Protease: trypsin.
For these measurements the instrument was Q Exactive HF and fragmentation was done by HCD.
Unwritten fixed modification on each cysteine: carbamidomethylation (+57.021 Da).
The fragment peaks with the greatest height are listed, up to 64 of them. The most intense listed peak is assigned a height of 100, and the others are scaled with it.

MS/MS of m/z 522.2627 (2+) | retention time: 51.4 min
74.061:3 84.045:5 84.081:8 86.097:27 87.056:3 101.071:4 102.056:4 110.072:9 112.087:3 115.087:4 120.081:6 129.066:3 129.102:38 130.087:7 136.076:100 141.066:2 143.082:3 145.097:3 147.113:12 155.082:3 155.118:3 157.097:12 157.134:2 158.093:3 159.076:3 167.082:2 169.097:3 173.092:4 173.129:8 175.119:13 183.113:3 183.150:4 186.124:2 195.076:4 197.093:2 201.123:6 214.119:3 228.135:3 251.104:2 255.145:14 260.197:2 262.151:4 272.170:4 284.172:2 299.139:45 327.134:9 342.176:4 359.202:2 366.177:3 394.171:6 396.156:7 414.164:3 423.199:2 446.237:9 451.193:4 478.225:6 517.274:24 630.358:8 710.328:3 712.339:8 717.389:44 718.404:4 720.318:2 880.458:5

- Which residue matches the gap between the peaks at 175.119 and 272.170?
  The spacing comes out at 97.051. That corresponds to proline (P), residue mass 97.053.

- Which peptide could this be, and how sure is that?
  YYSIASSPR (99%)

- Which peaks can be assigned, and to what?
  Imm-L/I at 86.097, Imm-R-NH3 at 112.087, Imm-Y at 136.076, int. AS-H2O at 141.066, y1-NH3 at 158.093, int. AS at 159.076, int. SI-CO at 173.129, y1 at 175.119, int. SI-H2O at 183.113, int. SI at 201.123, int. YS at 251.104, y2-NH3 at 255.145, y2 at 272.170, a2 at 299.139, b2 at 327.134, y3-NH3 at 342.176, y3 at 359.202, b3-H2O at 396.156, b3 at 414.164, y4 at 446.237, y5 at 517.274, y6 at 630.358, y7 at 717.389, y8 at 880.458

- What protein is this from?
  NADPH--cytochrome P450 reductase (emb-8, Q09590, Caenorhabditis elegans), residues 447 to 455.